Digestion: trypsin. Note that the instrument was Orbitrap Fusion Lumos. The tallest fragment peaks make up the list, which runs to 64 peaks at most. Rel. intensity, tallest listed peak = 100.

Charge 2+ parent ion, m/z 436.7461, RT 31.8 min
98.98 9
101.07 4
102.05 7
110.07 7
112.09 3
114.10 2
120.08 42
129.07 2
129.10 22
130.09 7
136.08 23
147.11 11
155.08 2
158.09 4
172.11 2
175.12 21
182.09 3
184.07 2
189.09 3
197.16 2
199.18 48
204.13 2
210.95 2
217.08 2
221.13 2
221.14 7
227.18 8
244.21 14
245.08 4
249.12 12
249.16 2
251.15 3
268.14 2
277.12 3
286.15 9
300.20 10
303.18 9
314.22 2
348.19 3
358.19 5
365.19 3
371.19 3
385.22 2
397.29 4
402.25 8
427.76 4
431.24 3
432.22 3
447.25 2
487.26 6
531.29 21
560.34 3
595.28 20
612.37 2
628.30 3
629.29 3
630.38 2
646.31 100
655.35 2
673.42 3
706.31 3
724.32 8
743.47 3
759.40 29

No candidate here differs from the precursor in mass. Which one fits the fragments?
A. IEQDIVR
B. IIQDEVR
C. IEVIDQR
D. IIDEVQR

IIDEVQR (D).

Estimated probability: 99%
What each peak is:
m/z 175.12: y1+
m/z 303.18: y2+
m/z 402.25: y3+
m/z 531.29: y4+
m/z 646.31: y5+
m/z 759.40: y6+
m/z 227.18: b2+
m/z 158.09: y1-NH3+
m/z 286.15: y2-NH3+
m/z 385.22: y3-NH3+
m/z 628.30: y5-H2O+
m/z 629.29: y5-NH3+
m/z 199.18: a2+
m/z 217.08: int. DE-CO
m/z 245.08: int. DE
m/z 101.07: immonium Q
m/z 102.05: immonium E
m/z 112.09: immonium R-NH3